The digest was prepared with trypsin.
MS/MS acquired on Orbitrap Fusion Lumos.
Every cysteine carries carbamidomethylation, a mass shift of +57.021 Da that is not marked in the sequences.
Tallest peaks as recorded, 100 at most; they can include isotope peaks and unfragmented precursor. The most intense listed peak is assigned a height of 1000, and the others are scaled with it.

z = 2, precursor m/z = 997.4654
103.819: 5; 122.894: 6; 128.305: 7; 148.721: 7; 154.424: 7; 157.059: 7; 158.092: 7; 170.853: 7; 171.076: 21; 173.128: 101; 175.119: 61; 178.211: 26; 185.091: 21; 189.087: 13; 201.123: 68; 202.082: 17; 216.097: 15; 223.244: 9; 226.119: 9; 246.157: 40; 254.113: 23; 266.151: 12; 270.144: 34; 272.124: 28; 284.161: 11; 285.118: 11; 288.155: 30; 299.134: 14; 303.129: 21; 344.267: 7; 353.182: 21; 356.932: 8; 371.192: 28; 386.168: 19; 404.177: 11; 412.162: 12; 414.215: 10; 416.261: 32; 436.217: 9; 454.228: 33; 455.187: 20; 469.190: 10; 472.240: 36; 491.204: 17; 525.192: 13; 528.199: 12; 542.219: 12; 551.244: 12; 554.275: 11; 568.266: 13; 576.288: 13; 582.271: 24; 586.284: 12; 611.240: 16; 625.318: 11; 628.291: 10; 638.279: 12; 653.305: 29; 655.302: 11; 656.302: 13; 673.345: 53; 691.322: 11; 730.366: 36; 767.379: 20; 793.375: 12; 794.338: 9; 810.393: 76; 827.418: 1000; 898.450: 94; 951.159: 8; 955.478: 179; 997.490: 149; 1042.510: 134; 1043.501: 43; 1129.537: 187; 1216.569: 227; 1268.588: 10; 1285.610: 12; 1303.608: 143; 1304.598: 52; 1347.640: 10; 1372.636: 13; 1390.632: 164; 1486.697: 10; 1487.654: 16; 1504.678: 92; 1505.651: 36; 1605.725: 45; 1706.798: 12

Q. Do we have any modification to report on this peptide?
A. Negative.

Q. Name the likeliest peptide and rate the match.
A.
1. SLSTTNSSSSSGAPGPCGLAR (confidence 0.99)

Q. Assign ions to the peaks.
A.
- 175.119: y1
- 246.157: y2
- 416.261: y4
- 576.288: y5
- 673.345: y6
- 730.366: y7
- 827.418: y8
- 898.450: y9
- 955.478: y10
- 1042.510: y11
- 1129.537: y12
- 1216.569: y13
- 1303.608: y14
- 1390.632: y15
- 1504.678: y16
- 1605.725: y17
- 201.123: b2
- 288.155: b3
- 691.322: b7
- 158.092: y1-NH3
- 810.393: y8-NH3
- 1372.636: y15-H2O
- 1487.654: y16-NH3
- 270.144: b3-H2O
- 371.192: b4-H2O
- 472.240: b5-H2O
- 586.284: b6-H2O
- 173.128: a2
- 171.076: internal-ST-H2O
- 189.087: internal-ST
- 202.082: internal-NS
- 216.097: internal-TN
- 226.119: internal-GAP
- 285.118: internal-TNS-H2O
- 303.129: internal-TNS
- 404.177: internal-STTN
- 412.162: internal-PGPC
- 582.271: internal-PGPCGL